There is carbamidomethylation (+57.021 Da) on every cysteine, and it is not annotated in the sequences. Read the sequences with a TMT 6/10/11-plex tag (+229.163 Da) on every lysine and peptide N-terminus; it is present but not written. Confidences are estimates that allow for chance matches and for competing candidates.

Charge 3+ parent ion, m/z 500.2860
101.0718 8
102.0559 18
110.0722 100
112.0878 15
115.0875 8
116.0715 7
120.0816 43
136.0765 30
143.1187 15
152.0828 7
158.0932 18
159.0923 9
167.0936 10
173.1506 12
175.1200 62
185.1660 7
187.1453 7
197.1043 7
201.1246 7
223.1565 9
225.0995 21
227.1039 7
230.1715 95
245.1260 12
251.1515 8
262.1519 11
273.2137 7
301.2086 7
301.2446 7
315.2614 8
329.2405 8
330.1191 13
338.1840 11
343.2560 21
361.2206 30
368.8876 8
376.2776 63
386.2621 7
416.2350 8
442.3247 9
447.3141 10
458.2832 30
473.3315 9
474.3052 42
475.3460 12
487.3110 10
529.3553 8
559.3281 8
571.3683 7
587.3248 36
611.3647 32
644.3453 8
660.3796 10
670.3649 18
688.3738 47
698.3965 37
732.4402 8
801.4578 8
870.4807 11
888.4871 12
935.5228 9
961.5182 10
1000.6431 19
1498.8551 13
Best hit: IDETISHIVSR
Confidence: near certain, 99%
PTMs: only the fixed ones | Elemental formula: C62[13C]4H112N17[15N]O21 | Mass error: +0.5 ppm | Share of listed intensity explained: 64% | Bond coverage: 10 of 10 | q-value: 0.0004 | Protein match: Bifunctional protein PutA (putA, Q0K5N3) | Location: 1058-1068 | Observed mass: 1497.836 Da
What each peak is: 175.1200 = y1+; 262.1519 = y2+; 361.2206 = y3+; 474.3052 = y4+; 611.3647 = y5+; 698.3965 = y6+; 343.2560 = b1+; 458.2832 = b2+; 587.3248 = b3+; 688.3738 = b4+; 801.4578 = b5+; 888.4871 = b6+; 158.0932 = y1-NH3+; 245.1260 = y2-NH3+; 670.3649 = b4-H2O+; 870.4807 = b6-H2O+; 315.2614 = a1+; 559.3281 = a3+; 660.3796 = a4+; 1498.8551 = p+; 197.1043 = internal SH-CO; 201.1246 = internal IS; 223.1565 = internal HI-CO; 225.0995 = internal SH; 251.1515 = internal HI; 338.1840 = internal ISH; 102.0559 = immonium E; 110.0722 = immonium H; 112.0878 = immonium R-NH3; 230.1715 = intact tag

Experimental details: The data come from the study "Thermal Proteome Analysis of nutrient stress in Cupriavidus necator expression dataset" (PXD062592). The sample was sourced from Cupriavidus necator H16. Recorded for this sample: strain: H16; material: cells. Enzymatic digestion was performed using trypsin. Acquired on Q Exactive. Note that fragments of known charge are reported as if singly charged.